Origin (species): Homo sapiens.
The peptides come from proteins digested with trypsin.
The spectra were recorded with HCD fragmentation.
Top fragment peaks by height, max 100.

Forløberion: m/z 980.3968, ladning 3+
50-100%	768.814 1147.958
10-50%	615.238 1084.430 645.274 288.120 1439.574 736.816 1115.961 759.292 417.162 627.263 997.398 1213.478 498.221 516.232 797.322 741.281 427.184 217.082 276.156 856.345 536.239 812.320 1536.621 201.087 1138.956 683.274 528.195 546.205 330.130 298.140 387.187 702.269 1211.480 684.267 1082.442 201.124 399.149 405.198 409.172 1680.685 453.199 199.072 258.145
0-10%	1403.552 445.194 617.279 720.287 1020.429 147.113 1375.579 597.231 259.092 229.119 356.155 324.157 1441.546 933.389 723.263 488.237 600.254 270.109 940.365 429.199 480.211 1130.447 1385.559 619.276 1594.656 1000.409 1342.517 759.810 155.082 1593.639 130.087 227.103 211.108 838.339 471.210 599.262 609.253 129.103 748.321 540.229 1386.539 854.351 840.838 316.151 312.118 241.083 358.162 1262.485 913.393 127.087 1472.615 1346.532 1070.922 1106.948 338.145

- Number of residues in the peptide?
  29 residues long.

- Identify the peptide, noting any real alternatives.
  EVSEAEPGGGSSGDSGPPEESGQEM(ox)MEEK
Posterior probability: 98%

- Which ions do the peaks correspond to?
  y13^2	768.814
y23^2	1147.958
y9	1084.430
b6	645.274
int SEA	288.120
y12	1439.574
y13-CH4SO^2	736.816
y23-CH4SO^2	1115.961
int SEAE	417.162
b6-H2O	627.263
y8	997.398
y10	1213.478
b5-H2O	498.221
b5	516.232
y14^2	797.322
b4-H2O	427.184
int SE	217.082
y2	276.156
y4	536.239
y6	812.320
y13	1536.621
int EA	201.087
y23-H2O^2	1138.956
y5	683.274
int EAE	330.130
b3-H2O	298.140
y3-H2O	387.187
a2	201.124
y3	405.198
y15	1680.685
int PPEE	453.199
int SE-H2O	199.072
y2-H2O	258.145
b16	1403.552
b4	445.194
a6	617.279
y12^2	720.287
y9-CH4SO	1020.429
y1	147.113
y12-CH4SO	1375.579
int EE	259.092
b2	229.119
int PGGGS	356.155
int PPE	324.157
a5	488.237
int SEA-H2O	270.109
y7	940.365
b16-H2O	1385.559
y5-CH4SO	619.276
y11	1342.517
y13-H2O^2	759.810
int PG	155.082
y14	1593.639
y1-NH3	130.087
int EP	227.103
b2-H2O	211.108
y1-H2O	129.103
y6-CH4SO	748.321
int PPEES	540.229
y15^2	840.838
b3	316.151
int EAE-H2O	312.118
int EE-H2O	241.083
b10	913.393
int PG-CO	127.087
y13-CH4SO	1472.615
b15	1346.532
y21^2	1070.922

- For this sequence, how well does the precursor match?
  The theoretical m/z is 980.3941, which gives an error of +2.8 ppm.

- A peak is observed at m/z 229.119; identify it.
  Identity of m/z 229.119: b2 - the first 2 residues (EV), charge 1+.

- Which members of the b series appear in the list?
  b2, b3, b4, b5, b6, b10, b15 and b16.